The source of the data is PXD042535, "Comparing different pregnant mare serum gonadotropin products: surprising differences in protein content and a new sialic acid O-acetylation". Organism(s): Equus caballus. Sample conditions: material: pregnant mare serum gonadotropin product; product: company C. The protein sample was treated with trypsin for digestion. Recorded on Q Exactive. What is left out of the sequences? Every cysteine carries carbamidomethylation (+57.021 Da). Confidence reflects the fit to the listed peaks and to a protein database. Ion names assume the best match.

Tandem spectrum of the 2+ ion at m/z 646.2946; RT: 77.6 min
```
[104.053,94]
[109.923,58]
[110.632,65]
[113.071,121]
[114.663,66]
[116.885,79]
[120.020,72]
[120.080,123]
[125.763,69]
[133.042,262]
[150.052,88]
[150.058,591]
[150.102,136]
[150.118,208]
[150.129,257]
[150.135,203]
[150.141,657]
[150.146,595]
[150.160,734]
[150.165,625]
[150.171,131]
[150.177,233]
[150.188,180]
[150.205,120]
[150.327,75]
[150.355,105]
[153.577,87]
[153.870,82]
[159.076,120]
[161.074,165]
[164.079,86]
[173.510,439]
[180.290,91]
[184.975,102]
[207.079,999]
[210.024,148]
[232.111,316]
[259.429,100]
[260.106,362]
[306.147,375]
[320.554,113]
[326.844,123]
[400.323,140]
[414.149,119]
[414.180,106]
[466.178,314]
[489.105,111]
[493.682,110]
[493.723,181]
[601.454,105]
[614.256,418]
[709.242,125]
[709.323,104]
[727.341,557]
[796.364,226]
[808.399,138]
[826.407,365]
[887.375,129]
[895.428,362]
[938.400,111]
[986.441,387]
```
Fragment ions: 150.058 y(1); 207.079 y(2); 306.147 y(3); 466.178 y(4); 414.180 b(3); 614.256 b(5); 727.341 b(6); 826.407 b(7); 986.441 b(8); 493.723 b(8)^2; 709.323 b(6)-H2O; 808.399 b(7)-H2O; 104.053 M immonium; 120.080 F immonium; 133.042 C(cam) immonium
Best hit: EFHEAIVCVGM, near certain, 99%
Formula: C56H86N14O17S2
Precursor mass error: +0.7 ppm
Matched intensity: 36%
From protein: Lipocalin/cytosolic fatty-acid binding domain-containing protein (LOC100050100, A0A9L0RPN5)
Protein positions: 158-168
Measured neutral mass: 1290.575 Da
Peptide ends: one end was not made by the enzyme
Residues whose order the peaks leave open: E1-H3, E4-A5